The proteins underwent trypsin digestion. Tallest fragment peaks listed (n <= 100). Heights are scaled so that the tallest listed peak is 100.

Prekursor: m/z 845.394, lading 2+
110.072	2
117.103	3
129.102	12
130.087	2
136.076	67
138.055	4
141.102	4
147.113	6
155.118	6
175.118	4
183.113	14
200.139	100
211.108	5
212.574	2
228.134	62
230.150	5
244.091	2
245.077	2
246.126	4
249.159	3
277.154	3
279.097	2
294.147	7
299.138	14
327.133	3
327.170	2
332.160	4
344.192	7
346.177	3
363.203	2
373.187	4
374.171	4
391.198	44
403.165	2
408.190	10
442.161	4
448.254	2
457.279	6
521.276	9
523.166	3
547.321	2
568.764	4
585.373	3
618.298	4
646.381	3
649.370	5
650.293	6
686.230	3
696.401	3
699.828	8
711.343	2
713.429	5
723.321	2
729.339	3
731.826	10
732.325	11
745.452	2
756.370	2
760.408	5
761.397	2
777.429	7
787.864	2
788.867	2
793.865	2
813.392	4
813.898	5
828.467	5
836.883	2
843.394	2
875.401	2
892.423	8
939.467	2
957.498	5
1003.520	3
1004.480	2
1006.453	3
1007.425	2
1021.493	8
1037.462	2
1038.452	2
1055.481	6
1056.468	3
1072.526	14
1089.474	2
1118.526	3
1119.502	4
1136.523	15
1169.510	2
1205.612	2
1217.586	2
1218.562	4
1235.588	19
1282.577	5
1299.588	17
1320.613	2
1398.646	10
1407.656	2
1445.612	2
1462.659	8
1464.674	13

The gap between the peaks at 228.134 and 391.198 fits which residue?
The separation is 163.064, consistent with tyrosine (Y) at residue mass 163.063.

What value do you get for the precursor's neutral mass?
Evaluating 2 × (m/z − 1.00728) gives 1688.773 Da.

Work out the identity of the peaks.
147.113 -> y1 +K; 294.147 -> y2 +M[+15.9949]; 408.190 -> y3 +N; 521.276 -> y4 +L; 649.370 -> y5 +K; 777.429 -> y6 +Q; 1021.493 -> y8 +ED; 1136.523 -> y9 +D; 568.764 -> y9++; 1299.588 -> y10 +Y; 650.293 -> y10++; 1462.659 -> y11 +Y; 731.826 -> y11++; 228.134 -> b2 +NL; 391.198 -> b3 +Y; 1169.510 -> b9; 129.102 -> y1-H2O; 130.087 -> y1-NH3; 230.150 -> y2-CH4SO; 344.192 -> y3-CH4SO; 457.279 -> y4-CH4SO; 585.373 -> y5-CH4SO; 713.429 -> y6-CH4SO; 760.408 -> y6-NH3; 957.498 -> y8-CH4SO; 1004.480 -> y8-NH3; 1072.526 -> y9-CH4SO; 1118.526 -> y9-H2O; 1119.502 -> y9-NH3; 1235.588 -> y10-CH4SO; 618.298 -> y10-CH4SO++; 1398.646 -> y11-CH4SO; 1445.612 -> y11-NH3; 699.828 -> y11-CH4SO++; 723.321 -> y11-NH3++; 211.108 -> b2-NH3; 373.187 -> b3-H2O; 374.171 -> b3-NH3; 200.139 -> a2; 363.203 -> a3; 813.392 -> parent-CH4SO++; 836.883 -> parent-NH3++; 244.091 -> internal DQ; 245.077 -> internal DE; 249.159 -> internal LY-CO; 277.154 -> internal LY; 279.097 -> internal YD; 299.138 -> internal YY-CO; 327.133 -> internal YY; 442.161 -> internal YYD; 523.166 -> internal YDED; 136.076 -> imm Y; 732.325 -> y11++ isotope; 813.898 -> parent-CH4SO++ isotope

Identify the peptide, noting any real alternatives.
NLYYDEDQKLNM[+15.9949]K
Conf.: 99%

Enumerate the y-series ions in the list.
y1, y2, y3, y4, y5, y6, y8, y9, y10 and y11.

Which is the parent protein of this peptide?
Carbonic anhydrase 4 (Ca4, Q64444), residues 248 to 260; number of other genes with the same peptide: 1.